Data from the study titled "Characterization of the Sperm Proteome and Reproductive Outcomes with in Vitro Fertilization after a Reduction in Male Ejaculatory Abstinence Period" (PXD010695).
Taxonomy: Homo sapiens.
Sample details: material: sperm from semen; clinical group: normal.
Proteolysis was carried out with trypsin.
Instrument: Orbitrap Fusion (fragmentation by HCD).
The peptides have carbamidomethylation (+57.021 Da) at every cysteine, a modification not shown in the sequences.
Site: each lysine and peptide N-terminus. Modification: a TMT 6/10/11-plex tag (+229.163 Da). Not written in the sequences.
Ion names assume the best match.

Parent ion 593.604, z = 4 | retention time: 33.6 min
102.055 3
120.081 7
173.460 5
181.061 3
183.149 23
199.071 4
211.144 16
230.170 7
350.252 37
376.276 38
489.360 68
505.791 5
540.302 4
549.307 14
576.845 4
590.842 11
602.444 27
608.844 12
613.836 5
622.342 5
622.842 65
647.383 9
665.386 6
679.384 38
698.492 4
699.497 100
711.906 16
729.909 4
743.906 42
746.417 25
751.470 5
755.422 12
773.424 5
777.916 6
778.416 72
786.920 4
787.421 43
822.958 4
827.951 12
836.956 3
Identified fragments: 376.28 [y1 +K], 489.36 [y2 +L], 602.44 [y3 +L], 699.50 [y4 +P], 350.25 [y4++], 505.79 [b4++], 549.31 [b5++ +S], 622.84 [b6++ +F], 679.38 [b7++ +I], 743.91 [b8++ +E], 787.42 [b9++ +S], 836.96 [b10++ +V], 540.30 [b5-H2O++], 613.84 [b6-H2O++], 778.42 [b9-H2O++], 827.95 [b10-H2O++], 183.15 [PL-CO internal], 211.14 [PL internal], 102.06 [imm E], 120.08 [imm F], 230.17 [tag ion]
Likeliest peptide: KM(+15.99)FESFIESVPLLK, probability 0.99
Monoisotopic mass: 2370.3841 Da
Explained intensity: 81%
Cleavages seen: 10 of 13
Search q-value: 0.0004
Taxon: Homo sapiens
Measured neutral mass: 2370.387 Da
Order not shown by the fragments: K1-E4